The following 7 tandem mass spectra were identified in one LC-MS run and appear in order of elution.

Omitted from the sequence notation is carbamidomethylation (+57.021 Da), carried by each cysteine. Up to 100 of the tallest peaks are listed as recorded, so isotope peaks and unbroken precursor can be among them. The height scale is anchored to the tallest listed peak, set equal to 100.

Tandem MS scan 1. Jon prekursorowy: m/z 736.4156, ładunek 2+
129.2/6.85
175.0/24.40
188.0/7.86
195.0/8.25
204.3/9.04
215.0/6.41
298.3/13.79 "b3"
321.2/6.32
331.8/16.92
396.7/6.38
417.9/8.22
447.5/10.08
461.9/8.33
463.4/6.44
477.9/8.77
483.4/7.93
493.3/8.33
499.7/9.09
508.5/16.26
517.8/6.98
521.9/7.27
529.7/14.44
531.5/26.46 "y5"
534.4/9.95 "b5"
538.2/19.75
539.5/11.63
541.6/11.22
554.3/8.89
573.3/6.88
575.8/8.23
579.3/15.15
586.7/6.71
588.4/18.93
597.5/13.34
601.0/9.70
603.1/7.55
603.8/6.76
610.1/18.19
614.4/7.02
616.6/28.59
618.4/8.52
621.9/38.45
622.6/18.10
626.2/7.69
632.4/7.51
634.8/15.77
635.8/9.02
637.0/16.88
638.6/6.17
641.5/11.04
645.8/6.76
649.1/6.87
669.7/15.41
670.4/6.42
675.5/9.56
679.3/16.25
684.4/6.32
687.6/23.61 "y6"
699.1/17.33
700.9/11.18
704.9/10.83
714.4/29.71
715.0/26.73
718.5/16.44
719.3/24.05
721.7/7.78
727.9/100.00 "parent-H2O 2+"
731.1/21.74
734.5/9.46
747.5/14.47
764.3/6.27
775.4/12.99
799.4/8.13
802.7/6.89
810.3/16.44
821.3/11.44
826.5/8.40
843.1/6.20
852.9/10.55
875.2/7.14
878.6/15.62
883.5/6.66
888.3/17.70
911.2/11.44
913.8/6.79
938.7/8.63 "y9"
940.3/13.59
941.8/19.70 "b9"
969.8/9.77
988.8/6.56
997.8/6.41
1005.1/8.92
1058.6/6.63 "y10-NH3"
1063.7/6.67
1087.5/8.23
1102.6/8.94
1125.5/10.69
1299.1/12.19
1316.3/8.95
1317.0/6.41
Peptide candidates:
- ALLVHGGHRPSTAR, 99%

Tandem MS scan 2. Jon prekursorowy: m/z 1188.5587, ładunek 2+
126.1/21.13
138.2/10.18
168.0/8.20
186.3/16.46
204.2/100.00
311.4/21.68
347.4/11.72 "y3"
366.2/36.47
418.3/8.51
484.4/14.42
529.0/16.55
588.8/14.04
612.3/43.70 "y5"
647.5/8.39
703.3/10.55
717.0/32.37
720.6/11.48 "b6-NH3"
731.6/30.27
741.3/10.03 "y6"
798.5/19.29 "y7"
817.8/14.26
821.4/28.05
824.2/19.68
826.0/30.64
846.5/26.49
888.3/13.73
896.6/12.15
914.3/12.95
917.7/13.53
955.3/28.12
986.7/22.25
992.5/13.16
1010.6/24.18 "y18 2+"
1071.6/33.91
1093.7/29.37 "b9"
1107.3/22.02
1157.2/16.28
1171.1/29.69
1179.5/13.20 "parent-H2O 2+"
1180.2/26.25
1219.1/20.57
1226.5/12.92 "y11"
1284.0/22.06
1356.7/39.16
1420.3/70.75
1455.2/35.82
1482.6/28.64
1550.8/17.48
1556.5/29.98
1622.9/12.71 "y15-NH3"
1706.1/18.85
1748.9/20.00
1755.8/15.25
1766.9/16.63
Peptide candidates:
- EKVHENENIGTTEPGEHQEAK, 90%

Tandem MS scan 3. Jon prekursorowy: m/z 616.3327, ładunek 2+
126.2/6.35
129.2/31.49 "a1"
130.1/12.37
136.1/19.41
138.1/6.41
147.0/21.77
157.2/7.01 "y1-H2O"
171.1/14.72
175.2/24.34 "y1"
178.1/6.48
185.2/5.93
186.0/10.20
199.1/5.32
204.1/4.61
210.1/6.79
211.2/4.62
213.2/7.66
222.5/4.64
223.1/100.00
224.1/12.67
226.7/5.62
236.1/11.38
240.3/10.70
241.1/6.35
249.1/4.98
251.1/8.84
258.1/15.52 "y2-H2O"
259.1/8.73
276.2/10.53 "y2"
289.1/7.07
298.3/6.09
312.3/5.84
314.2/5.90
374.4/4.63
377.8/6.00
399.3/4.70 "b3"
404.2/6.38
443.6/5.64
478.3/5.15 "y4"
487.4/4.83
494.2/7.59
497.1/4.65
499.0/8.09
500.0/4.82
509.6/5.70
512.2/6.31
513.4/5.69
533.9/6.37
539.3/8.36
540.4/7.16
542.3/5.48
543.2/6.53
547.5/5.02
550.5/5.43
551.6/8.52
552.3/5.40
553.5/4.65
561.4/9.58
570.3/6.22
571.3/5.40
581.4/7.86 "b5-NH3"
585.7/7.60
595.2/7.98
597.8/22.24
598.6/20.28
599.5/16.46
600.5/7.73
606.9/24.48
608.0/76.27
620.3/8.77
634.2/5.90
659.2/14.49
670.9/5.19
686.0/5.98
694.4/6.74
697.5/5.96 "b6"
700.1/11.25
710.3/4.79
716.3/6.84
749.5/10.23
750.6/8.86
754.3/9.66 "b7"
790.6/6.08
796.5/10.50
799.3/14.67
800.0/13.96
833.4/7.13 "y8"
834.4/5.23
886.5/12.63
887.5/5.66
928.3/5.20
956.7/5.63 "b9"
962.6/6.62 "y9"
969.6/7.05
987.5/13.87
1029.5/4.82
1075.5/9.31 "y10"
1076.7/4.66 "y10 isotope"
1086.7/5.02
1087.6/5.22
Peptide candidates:
- RLEAQVGMATR, 99%

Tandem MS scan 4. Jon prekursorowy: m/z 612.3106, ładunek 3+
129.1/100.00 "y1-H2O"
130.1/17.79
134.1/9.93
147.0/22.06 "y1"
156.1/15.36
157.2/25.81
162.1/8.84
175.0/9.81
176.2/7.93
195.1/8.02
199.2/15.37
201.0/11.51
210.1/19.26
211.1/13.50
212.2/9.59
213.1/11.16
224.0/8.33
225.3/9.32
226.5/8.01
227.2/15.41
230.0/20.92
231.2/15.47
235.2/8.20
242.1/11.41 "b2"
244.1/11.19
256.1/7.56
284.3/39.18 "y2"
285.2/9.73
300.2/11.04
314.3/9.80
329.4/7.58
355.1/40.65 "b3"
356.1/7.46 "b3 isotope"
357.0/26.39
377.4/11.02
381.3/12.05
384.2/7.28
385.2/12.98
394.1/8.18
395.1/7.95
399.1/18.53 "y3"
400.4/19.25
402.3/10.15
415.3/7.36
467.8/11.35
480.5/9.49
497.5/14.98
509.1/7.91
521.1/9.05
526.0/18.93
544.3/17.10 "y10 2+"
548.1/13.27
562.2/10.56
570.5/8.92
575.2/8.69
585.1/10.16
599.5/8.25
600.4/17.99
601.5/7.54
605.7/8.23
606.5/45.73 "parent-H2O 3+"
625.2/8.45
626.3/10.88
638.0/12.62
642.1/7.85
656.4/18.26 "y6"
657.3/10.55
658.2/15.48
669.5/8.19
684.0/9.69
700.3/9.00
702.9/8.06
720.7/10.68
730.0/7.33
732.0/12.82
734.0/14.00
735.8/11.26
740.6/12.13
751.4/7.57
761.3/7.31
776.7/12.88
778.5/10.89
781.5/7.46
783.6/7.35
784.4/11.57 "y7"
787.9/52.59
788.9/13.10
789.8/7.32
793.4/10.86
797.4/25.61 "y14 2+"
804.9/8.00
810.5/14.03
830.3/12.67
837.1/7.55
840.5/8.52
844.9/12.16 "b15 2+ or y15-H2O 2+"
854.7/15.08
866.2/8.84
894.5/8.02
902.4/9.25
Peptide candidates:
- KLIDDYDSTKSGLDHK, 99%

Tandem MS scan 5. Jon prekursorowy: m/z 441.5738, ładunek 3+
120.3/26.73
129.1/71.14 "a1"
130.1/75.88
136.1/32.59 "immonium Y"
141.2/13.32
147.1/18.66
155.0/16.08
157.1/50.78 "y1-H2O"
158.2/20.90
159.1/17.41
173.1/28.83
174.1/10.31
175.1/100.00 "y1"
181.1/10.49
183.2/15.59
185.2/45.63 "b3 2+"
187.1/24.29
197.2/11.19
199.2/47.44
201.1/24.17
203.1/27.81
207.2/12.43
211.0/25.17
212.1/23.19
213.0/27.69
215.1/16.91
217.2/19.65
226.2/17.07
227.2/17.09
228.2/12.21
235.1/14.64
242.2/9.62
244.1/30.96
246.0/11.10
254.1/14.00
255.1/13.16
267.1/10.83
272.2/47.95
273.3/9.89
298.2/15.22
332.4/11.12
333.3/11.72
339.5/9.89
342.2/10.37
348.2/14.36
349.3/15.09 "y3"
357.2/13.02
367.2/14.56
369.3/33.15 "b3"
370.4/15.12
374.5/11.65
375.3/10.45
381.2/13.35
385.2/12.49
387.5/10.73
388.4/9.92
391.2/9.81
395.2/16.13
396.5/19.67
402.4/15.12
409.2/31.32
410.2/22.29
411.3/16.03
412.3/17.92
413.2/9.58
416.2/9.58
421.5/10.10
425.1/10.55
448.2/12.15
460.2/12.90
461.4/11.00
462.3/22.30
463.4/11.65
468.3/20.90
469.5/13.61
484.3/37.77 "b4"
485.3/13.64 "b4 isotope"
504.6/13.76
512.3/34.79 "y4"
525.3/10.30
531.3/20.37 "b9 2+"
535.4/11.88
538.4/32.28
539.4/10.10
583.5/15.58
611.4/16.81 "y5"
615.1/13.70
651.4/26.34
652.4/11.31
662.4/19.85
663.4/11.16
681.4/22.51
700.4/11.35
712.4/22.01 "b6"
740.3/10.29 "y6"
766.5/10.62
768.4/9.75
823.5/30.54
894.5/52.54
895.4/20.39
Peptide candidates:
- RVLDVEVYSSR, 90%
- TTLLAGDIEHPR, 5%

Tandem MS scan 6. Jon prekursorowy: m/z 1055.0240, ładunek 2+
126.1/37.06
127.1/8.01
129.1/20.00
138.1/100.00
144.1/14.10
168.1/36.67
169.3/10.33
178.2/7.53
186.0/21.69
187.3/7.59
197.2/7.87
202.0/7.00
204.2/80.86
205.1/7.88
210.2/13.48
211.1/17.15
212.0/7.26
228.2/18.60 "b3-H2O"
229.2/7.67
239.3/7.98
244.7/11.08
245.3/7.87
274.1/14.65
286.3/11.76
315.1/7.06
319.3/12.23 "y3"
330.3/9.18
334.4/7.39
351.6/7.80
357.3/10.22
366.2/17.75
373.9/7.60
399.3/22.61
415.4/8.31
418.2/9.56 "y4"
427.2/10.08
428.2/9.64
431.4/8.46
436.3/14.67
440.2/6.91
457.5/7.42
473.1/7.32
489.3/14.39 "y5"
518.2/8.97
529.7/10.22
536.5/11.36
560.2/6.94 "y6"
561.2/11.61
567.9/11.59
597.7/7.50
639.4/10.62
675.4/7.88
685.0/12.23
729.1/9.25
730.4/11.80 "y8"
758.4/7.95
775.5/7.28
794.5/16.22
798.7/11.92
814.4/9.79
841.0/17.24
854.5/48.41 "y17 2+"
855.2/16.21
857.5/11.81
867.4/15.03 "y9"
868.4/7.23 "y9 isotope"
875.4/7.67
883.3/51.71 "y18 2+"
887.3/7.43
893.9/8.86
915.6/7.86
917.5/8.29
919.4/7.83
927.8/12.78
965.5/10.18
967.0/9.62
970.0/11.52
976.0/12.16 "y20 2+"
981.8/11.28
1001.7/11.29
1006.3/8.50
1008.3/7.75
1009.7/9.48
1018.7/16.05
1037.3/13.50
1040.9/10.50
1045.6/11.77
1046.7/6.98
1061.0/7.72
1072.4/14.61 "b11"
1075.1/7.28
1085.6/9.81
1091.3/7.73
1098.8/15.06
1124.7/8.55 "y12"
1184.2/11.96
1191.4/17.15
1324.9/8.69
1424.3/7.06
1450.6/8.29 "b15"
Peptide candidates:
- SASVGPPMEESVAHAVAAVGSR, 99%

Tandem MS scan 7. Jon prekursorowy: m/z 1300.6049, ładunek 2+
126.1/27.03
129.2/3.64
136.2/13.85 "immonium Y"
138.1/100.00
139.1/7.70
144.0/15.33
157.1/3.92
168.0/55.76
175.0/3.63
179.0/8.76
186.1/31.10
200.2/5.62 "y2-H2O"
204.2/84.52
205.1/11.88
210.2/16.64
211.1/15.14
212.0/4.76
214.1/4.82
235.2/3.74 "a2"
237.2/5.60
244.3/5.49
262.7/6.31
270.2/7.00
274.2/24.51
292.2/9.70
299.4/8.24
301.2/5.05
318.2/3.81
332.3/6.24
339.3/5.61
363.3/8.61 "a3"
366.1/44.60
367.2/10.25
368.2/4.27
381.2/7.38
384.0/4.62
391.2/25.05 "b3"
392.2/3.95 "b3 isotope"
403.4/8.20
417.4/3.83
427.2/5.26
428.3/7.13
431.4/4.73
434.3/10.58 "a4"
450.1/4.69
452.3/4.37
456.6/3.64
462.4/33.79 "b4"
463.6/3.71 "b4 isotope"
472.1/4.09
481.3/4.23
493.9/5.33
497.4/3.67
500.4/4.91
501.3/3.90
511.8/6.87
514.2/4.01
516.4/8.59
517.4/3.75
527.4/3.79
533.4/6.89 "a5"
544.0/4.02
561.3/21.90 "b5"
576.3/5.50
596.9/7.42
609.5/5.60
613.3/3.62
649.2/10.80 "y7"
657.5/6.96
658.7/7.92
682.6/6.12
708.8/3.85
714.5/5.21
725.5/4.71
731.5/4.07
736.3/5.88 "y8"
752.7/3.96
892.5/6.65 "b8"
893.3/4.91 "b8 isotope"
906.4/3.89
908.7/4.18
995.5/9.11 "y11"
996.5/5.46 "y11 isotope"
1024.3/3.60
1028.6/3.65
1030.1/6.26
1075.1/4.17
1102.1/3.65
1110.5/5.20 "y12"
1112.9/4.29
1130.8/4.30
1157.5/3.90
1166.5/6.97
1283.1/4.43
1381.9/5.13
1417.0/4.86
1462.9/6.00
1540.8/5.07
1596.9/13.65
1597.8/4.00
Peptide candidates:
- VYQAVTDDLPAAFVDGTTSGGDSDAK, 90%

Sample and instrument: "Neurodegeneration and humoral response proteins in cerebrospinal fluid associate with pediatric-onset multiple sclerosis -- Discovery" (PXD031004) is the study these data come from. The sample was obtained from Homo sapiens. The sample: material: cerebrospinal fluid; time: first demyelinating attack. Digestion of the proteins employed trypsin. Instrument for these spectra: Orbitrap Fusion. Low-resolution MS/MS; allow 0.5 m/z on fragment masses.